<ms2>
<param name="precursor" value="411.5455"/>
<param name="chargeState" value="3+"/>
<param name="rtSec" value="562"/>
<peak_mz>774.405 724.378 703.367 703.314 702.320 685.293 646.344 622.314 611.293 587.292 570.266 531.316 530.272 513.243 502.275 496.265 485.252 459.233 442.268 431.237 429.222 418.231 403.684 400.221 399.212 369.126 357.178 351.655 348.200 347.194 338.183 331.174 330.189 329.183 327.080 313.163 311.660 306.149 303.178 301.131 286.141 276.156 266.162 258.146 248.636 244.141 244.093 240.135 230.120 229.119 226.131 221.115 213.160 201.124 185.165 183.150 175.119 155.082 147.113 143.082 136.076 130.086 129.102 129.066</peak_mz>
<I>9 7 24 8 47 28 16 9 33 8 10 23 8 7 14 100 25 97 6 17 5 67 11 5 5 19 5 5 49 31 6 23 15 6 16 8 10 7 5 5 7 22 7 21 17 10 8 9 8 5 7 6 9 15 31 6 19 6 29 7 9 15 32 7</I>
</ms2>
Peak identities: {"147.113": "y1 +K", "276.156": "y2 +E", "347.194": "y3 +A", "418.231": "y4 +A", "531.316": "y5 +I", "266.162": "y5^2", "646.344": "y6 +D", "703.367": "y7 +G", "774.405": "y8 +A", "244.141": "b2 +RS", "331.174": "b3 +S", "459.233": "b4 +Q", "230.120": "b4^2", "530.272": "b5 +A", "587.292": "b6 +G", "702.320": "b7 +D", "129.102": "y1-H2O", "130.086": "y1-NH3", "258.146": "y2-H2O", "329.183": "y3-H2O", "400.221": "y4-H2O", "226.131": "b2-H2O", "313.163": "b3-H2O", "221.115": "b4-H2O^2", "513.243": "b5-NH3", "570.266": "b6-NH3", "685.293": "b7-NH3", "303.178": "a3", "431.237": "a4", "502.275": "a5", "129.066": "int AG", "143.082": "int AA", "201.124": "int DI-CO", "229.119": "int DI", "244.093": "int AGD", "286.141": "int GDI", "357.178": "int AGDI"}
Leading candidate: RSSQAGDIAAEK
Confidence: secure, 99%
Other contenders: n/a
Formula: C49H85N17O20 | Monoisotopic mass: 1231.6157 Da | Precursor neutral mass: 1231.615 Da

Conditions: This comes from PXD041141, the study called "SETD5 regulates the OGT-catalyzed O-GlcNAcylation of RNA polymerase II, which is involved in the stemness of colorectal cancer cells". The sample under study is from Homo sapiens. The enzyme used for digestion was trypsin. Mass spectrometer Orbitrap Fusion Lumos, fragmentation HCD.